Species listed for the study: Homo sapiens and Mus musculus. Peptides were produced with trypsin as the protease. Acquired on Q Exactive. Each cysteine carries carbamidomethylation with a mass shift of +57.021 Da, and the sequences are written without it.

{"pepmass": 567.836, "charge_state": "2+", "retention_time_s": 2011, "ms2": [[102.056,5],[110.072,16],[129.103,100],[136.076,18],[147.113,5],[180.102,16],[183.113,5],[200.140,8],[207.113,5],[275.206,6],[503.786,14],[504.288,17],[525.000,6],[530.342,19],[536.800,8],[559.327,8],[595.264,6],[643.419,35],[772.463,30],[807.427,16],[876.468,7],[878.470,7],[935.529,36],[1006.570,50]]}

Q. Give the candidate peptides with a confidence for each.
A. KAYIEINRK [0.99]

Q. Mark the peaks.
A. y1-18 at 129.103, y8 at 1006.570, y7 at 935.529, y6 at 772.463, y4 at 530.342, immonium Y at 136.076, y8^2 iso1 at 504.288, y8^2 at 503.786, prec-17^2 at 559.327, b2 at 200.140, y1 at 147.113, b2-17 at 183.113, immonium E at 102.056

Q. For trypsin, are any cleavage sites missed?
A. 2 found, after K1 and R8.